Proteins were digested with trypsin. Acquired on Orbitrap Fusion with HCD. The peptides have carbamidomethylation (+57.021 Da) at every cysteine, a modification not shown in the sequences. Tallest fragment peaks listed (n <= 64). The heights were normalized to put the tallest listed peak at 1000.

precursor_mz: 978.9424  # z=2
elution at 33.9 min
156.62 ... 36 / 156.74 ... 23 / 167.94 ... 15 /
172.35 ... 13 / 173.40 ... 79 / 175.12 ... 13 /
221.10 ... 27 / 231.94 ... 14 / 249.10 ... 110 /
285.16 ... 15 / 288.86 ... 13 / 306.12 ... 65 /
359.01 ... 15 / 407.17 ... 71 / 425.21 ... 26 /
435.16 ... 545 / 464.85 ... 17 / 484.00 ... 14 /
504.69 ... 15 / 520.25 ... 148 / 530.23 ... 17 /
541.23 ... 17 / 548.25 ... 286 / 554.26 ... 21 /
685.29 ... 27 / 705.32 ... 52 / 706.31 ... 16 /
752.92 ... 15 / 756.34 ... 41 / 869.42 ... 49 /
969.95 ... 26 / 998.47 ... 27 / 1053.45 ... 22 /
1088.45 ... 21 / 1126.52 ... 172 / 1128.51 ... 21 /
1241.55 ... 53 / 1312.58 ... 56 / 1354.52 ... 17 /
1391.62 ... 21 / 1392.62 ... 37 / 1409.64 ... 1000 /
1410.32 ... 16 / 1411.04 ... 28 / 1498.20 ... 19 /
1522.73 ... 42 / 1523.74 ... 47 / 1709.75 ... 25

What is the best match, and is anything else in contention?
(pyro)-QHGEIPADGAEIAMESYR
Confidence: 0.99

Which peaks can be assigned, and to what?
175.12 y1; 221.10 a2; 249.10 b2; 306.12 b3; 407.17 a4; 425.21 y3; 435.16 b4; 520.25 a5; 530.23 b5-H2O; 541.23 internal PADGAE; 548.25 b5; 554.26 y4; 685.29 y5; 705.32 y13²⁺; 756.34 y6; 869.42 y7; 969.95 prec-H2O²⁺; 998.47 y8; 1088.45 b11; 1126.52 y10; 1241.55 y11; 1312.58 y12; 1391.62 y13-H2O; 1392.62 y13-NH3; 1409.64 y13; 1522.73 y14; 1523.74 y14+i

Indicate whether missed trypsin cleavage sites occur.
No.

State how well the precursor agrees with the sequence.
Error +1.0 ppm vs. calculated m/z 978.9414.

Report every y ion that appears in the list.
y1, y3, y4, y5, y6, y7, y8, y10, y11, y12, y13 and y14.